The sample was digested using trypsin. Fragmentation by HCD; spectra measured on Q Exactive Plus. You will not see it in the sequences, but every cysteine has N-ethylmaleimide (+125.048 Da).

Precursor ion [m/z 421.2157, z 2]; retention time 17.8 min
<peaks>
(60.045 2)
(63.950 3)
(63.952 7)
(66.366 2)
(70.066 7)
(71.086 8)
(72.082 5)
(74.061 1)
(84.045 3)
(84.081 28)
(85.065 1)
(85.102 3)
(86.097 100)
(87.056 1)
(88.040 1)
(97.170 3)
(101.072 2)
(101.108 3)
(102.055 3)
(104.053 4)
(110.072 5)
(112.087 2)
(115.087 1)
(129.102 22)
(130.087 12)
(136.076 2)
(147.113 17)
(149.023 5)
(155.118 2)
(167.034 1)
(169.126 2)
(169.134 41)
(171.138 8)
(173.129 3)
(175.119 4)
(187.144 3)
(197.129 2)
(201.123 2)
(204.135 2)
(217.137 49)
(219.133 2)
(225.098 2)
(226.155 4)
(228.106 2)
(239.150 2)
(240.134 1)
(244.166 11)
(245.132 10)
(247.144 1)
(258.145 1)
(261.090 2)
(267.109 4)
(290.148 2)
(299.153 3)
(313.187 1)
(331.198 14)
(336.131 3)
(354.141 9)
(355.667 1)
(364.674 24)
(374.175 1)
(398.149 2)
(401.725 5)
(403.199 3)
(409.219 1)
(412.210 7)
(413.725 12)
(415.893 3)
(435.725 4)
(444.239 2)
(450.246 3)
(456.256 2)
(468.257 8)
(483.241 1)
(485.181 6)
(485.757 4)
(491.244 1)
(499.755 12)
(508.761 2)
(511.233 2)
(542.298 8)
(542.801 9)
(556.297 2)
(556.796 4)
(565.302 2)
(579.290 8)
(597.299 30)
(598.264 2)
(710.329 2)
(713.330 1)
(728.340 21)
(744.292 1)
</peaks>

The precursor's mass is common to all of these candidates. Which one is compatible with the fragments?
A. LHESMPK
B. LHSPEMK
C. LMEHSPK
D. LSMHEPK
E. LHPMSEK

C
The b and y ion matches total 5 for A, 3 for B, 12 for C, 6 for D and 3 for E.

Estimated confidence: 99%
Annotation:
- 86.097: L/I immonium
- 217.137: a2
- 597.299: y5
- 84.081: K-NH3 immonium
- 364.674: y6²⁺
- 129.102: y1-H2O
- 728.340: y6
- 147.113: y1
- 331.198: y3
- 130.087: y1-NH3
- 244.166: y2
- 245.132: b2
- 354.141: EHS internal
- 579.290: y5-H2O
- 468.257: y4
- 412.210: precursor-H2O²⁺
- 70.066: P immonium
- 485.181: MEHS internal
- 110.072: H immonium
- 104.053: M immonium
- 267.109: EH internal
- 226.155: y2-H2O
- 336.131: EHS-H2O internal
- 84.045: E-H2O immonium
- 102.055: E immonium
- 101.108: K immonium
- 450.246: y4-H2O
- 299.153: y5²⁺
- 710.329: y6-H2O
- 225.098: HS internal
- 290.148: y5-H2O²⁺
- 511.233: b4
- 261.090: ME internal
- 60.045: S immonium
- 598.264: b5
- 398.149: MEH internal
- 313.187: y3-H2O
- 355.667: y6-H2O²⁺
- 483.241: a4
- 374.175: b3